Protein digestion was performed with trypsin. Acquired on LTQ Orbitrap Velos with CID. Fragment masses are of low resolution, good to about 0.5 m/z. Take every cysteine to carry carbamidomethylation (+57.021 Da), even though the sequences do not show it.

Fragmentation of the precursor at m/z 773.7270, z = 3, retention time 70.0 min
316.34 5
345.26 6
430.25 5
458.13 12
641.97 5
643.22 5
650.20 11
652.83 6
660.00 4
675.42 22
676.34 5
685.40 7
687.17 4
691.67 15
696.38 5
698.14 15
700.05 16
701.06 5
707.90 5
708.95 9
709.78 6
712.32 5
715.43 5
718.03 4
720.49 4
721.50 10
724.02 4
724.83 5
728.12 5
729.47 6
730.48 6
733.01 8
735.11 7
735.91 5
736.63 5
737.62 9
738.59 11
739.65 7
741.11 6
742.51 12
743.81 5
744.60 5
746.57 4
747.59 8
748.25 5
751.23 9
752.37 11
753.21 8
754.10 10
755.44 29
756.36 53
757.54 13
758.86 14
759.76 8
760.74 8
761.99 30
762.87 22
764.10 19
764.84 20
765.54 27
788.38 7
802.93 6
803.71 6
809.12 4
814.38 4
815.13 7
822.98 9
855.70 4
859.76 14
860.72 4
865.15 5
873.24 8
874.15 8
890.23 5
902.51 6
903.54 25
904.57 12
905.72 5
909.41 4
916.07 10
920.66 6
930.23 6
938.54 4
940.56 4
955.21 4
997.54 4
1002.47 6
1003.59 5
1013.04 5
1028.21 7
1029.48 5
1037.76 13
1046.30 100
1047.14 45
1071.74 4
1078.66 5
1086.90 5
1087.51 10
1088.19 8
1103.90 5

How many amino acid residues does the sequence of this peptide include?
The peptide has 20 residues.

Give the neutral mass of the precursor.
Result 2318.159 Da; calc: (m/z − 1.00728) × 3.

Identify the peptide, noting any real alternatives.
NNPYILYHNSTVDITNDVVK
Match probability: 99%

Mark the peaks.
345.26: y3+; 675.42: y6+; 676.34: y6+ iso1; 700.05: b12-H2O++; 708.95: b12++; 715.43: b6+; 721.50: y13++; 788.38: y7+; 822.98: b14++; 859.76: y15++; 903.54: y8+; 904.57: y8+ iso1; 916.07: y16++; 1002.47: y9+; 1046.30: y18++; 1087.51: b19++

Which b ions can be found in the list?
b6, b12, b14 and b19.

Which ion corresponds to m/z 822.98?
Identity of m/z 822.98: b14++ - the first 14 residues (NNPYILYHNSTVDI), charge 2+.

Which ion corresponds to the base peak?
You are looking at y18++ at m/z 1046.30, which corresponds to the last 18 residues (PYILYHNSTVDITNDVVK), charge 2+.

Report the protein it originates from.
Outer membrane protein (BB_0796, O51736), residues 148 to 167.